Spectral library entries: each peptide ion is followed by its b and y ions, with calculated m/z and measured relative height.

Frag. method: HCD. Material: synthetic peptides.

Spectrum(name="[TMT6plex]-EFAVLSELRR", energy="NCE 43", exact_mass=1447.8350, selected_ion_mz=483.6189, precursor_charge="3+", moz=[166.114, 175.119, 222.656, 287.177, 330.693, 331.220, 359.213, 387.235, 436.769, 444.304, 472.288, 506.281, 545.822, 573.347, 577.318, 637.869, 660.379, 676.387, 773.463, 789.471, 872.531, 876.503, 943.568, 1005.545], rel_int=[10, 609, 230, 20, 60, 100, 350, 50, 30, 50, 30, 629, 90, 30, 999, 20, 90, 300, 50, 30, 10, 20, 10, 10], assignment=["y2++", "y1", "y3++", "y4++", "y5++", "y2", "b1", "y6++", "y7++", "y3", "y8++", "b2", "y9++", "y4", "b3", "b9++", "y5", "b4", "y6", "b5", "y7", "b6", "y8", "b7"])

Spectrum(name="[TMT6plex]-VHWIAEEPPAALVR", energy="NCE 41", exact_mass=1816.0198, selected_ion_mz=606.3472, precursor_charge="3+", moz=[175.119, 233.652, 274.187, 313.703, 326.692, 329.239, 362.229, 383.234, 387.271, 418.753, 458.309, 466.298, 529.346, 626.398, 652.377, 723.451, 765.461, 836.498, 852.494, 965.541, 981.536, 1052.573, 1165.658], rel_int=[120, 40, 30, 90, 310, 260, 70, 70, 30, 70, 60, 999, 90, 320, 220, 480, 60, 40, 50, 20, 50, 110, 10], assignment=["y1", "b2++", "y2", "y6++", "b3++", "b1", "y7++", "b4++", "y3", "b5++", "y4", "b2", "y5", "y6", "b3", "y7", "b4", "b5", "y8", "b6", "y9", "y10", "y11"])

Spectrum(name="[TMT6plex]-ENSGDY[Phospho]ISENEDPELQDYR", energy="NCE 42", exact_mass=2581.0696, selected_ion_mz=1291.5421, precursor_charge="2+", moz=[175.119, 338.182, 359.213, 453.209, 473.256, 560.288, 581.268, 617.309, 694.352, 732.336, 920.447, 975.366, 1035.474, 1088.450, 1278.560], rel_int=[210, 999, 210, 40, 140, 70, 40, 60, 140, 380, 829, 80, 20, 30, 20], assignment=["y1", "y2", "b1", "y3", "b2", "b3", "y4", "b4", "y5", "b5", "y7", "b6", "y8", "b7", "y10"])